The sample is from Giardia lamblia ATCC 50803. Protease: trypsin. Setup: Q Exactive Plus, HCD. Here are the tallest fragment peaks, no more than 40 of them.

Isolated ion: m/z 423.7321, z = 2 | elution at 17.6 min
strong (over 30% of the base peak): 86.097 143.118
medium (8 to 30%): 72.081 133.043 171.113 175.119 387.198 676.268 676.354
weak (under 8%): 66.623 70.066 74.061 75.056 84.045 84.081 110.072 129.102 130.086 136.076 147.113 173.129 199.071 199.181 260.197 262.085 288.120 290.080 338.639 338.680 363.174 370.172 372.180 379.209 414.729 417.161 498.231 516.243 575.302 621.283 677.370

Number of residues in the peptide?
The peptide has 8 residues.

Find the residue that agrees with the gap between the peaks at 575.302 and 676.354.
Gap 101.052: threonine (T), residue mass 101.048.

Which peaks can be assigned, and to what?
y1 at 147.113; y2 at 260.197; y5 at 575.302; y6 at 676.354; y6++ at 338.680; b2 at 171.113; y1-H2O at 129.102; y1-NH3 at 130.086; y7-H2O++ at 379.209; a2 at 143.118; precursor-H2O++ at 414.729; int(TGE) at 288.120; int(TGEE) at 417.161; immonium V at 72.081; immonium T at 74.061; immonium E-H2O at 84.045; immonium K-NH3 at 84.081; immonium L/I at 86.097

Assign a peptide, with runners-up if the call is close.
AVTGEEIK (90%)